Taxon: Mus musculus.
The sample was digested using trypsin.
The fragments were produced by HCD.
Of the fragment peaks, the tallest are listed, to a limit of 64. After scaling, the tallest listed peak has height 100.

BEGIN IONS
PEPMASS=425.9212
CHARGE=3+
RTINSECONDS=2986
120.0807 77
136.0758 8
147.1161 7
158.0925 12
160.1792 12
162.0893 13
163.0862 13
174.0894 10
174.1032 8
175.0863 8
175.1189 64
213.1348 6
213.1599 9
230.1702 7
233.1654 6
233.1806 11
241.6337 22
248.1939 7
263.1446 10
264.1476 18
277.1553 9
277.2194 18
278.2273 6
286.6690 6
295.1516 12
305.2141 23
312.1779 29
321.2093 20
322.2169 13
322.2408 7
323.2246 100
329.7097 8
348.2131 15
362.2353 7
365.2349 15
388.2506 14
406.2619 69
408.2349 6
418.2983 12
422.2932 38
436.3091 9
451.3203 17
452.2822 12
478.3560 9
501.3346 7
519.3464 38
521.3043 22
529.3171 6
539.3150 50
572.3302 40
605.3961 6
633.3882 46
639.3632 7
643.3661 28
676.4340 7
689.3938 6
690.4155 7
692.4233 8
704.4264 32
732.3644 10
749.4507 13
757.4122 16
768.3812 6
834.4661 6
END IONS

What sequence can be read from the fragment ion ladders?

The neutral mass of the precursor (m/z 425.9212, 3+) is 1274.742 Da.

y ions read from the C-terminal end; the starting point is water plus a proton (19.018):
y1 175.1189: +156.1011 = R
y2 312.1779: +137.0590 = H
y4 572.3302: +260.1523 = perhaps F + L/I (order unknown)
y5 643.3661: +71.0359 = A
y6 757.4122: +114.0461 = N
Subtract the last y ion from the whole peptide (MH+): 518.34 = perhaps L/I + T, after taking off the terminal +304.21 (order unknown)

b ladder from the N-terminus, baseline proton = 1.007:
b1 406.2619: +405.2546 = T with the terminal +304.21
b2 519.3464: +113.0845 = L/I
b3 633.3882: +114.0418 = N
b4 704.4264: +71.0382 = A

These steps get as far as [TMTpro]-TLNA<gap 260.1523>HR, leaving the gaps open. Each L may be isoleucine.

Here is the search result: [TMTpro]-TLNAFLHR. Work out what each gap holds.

260.1523: FL, 260.152 by calculation
Calculated mass 1274.742 Da; observed 1274.742 Da.

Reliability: 99%
Fragment annotation:
imm(F) 120.0807
y1-17 158.0925
y1 175.1189
y3(2+) 213.1348
y4(2+) 286.6690
y2-17 295.1516
tag ion 305.2141
y2 312.1779
b1 406.2619
y3-17 408.2349
b2-18 501.3346
b2 519.3464
y4 572.3302
a3 605.3961
b3 633.3882
y5 643.3661
a4 676.4340
b4 704.4264
y6 757.4122
b5-17 834.4661